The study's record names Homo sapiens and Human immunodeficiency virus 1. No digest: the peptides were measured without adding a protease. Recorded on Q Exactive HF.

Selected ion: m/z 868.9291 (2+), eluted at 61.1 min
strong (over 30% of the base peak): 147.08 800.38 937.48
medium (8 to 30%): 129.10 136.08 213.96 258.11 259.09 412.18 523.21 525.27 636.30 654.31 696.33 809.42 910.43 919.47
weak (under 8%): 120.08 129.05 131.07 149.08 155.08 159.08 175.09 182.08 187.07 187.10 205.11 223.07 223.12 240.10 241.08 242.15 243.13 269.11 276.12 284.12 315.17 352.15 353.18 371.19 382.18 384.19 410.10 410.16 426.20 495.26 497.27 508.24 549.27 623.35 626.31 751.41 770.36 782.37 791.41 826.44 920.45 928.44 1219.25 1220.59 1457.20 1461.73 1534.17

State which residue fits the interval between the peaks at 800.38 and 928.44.
The distance between the peaks is 128.06, which fits the residue mass of glutamine (Q), 128.06.

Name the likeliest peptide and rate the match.
GEKSFFLQPGEQLEQ
Certainty: very strong, 99%
Other possibilities: none close

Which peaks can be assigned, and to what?
y1 +Q at 147.08, y2 +E at 276.12, y7 at 800.38, y8 +Q at 928.44, b2 +GE at 187.07, b3 +K at 315.17, b5 +SF at 549.27, b6 +F at 696.33, b7 +L at 809.42, b8 +Q at 937.48, b11 +PGE at 1220.59, b13 +QL at 1461.73, y2-H2O at 258.11, y2-NH3 at 259.09, y3-H2O at 371.19, y7-H2O at 782.37, y8-H2O at 910.43, b4-H2O at 384.19, b7-H2O at 791.41, b8-H2O at 919.47, b8-NH3 at 920.45, a2 at 159.08, internal PG at 155.08, internal LQ at 242.15, internal LE at 243.13, internal PGE at 284.12, internal SFF at 382.18, internal QPGE at 412.18, internal SFFL at 495.26, internal PGEQL at 525.27, internal PGEQLE at 654.31, imm F at 120.08

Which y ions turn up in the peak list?
y1, y2, y7 and y8.